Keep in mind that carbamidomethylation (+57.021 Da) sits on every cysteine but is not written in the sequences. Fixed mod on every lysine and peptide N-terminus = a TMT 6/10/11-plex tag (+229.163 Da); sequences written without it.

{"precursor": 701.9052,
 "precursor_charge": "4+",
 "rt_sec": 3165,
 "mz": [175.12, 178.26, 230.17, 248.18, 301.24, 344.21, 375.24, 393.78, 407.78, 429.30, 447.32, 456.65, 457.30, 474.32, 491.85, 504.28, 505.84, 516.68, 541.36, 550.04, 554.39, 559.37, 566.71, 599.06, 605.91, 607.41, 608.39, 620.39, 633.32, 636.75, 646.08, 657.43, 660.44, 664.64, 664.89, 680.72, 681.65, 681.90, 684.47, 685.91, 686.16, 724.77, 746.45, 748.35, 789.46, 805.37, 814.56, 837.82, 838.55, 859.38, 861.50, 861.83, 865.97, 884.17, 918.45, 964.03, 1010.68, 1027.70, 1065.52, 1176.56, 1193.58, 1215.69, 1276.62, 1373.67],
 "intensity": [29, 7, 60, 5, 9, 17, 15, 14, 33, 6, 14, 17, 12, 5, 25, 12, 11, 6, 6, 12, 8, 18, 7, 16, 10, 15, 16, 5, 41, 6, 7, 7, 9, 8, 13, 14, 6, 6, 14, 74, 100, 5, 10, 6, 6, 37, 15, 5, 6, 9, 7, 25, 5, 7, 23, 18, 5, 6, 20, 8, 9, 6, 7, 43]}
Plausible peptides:
* NLKPVKPM(ox)QFLGDEETVR (prob. 0.99)
Formula: C117[13C]12H213N28[15N]3O35S
Error: +1.5 ppm
Bond coverage: 14 of 17
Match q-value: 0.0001
Precursor neutral mass: 2803.592 Da
Order not shown by the fragments: P4-V5, P7-M8, T16-V17
What each peak is: 175.12 y1, 230.17 cleaved tag, 344.21 b1, 375.24 y3, 407.78 b3²⁺, 429.30 a2, 456.65 b6³⁺, 457.30 b2, 504.28 y4, 505.84 b5²⁺, 554.39 int(KPV), 633.32 y5, 684.47 b6²⁺, 685.91 p-CH4SO⁴⁺, 686.16 p-CH4SO⁴⁺ M+1, 724.77 b13³⁺, 748.35 y6, 805.37 y7, 814.56 b3, 918.45 y8, 1010.68 b5, 1065.52 y9, 1176.56 y10-NH3, 1193.58 y10, 1215.69 b15²⁺, 1276.62 y11-CH4SO, 1373.67 y12-CH4SO

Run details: Sample organism: Cricetulus griseus. The sample: tmt channels: CHO-K1-IgG cells, CHL-YN-IgG cells, lung tissue (triplicates); fraction: 24. Protease: trypsin. For these measurements the instrument was Orbitrap Fusion Lumos and fragmentation was done by HCD.